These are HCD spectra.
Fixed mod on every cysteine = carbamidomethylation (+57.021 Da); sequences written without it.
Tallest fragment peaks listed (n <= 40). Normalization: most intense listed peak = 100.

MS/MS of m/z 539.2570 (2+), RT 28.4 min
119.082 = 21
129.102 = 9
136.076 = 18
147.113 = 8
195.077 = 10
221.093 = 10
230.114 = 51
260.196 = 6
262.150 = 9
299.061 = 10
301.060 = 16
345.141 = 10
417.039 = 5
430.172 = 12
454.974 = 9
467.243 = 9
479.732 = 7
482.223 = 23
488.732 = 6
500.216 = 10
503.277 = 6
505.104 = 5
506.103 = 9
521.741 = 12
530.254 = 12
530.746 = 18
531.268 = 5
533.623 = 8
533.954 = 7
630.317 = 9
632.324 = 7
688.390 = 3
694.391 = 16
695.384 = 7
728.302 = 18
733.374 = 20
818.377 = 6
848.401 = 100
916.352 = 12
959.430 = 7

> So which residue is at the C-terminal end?
The residue is lysine (K).

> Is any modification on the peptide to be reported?
No, there is none to report.

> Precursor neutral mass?
The m/z less the proton mass (1.00728), all multiplied by 2, is 1076.499 Da.

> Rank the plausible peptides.
* TQDTENELK (99%)

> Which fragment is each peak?
147.113 = y1 | 260.196 = y2 | 503.277 = y4 | 632.324 = y5 | 733.374 = y6 | 848.401 = y7 | 488.732 = y8^2 | 230.114 = b2 | 345.141 = b3 | 129.102 = y1-H2O | 959.430 = y8-NH3 | 479.732 = y8-H2O^2 | 530.254 = prec-H2O^2 | 530.746 = prec-NH3^2